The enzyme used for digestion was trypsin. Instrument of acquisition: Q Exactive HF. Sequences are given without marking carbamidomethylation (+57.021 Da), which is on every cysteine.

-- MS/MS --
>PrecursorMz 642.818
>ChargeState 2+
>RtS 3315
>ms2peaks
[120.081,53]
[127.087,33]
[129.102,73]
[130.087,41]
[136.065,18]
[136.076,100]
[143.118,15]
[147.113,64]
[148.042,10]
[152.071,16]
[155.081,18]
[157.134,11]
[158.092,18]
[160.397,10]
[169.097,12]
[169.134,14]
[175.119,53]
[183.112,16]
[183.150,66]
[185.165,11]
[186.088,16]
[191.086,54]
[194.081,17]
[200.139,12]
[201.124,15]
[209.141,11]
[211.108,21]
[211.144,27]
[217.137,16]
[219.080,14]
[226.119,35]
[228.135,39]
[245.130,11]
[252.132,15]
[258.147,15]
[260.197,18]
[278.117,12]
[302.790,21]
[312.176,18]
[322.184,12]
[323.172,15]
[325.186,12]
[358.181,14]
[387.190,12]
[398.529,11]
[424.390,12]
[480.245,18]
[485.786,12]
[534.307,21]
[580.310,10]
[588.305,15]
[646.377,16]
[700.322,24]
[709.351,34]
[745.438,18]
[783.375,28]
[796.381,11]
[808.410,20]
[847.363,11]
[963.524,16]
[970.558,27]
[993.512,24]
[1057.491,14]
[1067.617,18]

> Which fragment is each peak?
147.113: y1, 480.245: y4, 700.322: y6, 847.363: y7, 1057.491: y9, 228.135: b2, 325.186: b3, 129.102: y1-H2O, 130.087: y1-NH3, 258.147: y2-H2O, 211.108: b2-NH3, 200.139: a2, 358.181: int PIM(+15.99), 120.081: imm. F, 136.076: imm. Y

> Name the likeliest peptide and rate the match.
1. VQPIM(+15.99)GYGFEK | almost certain, 99%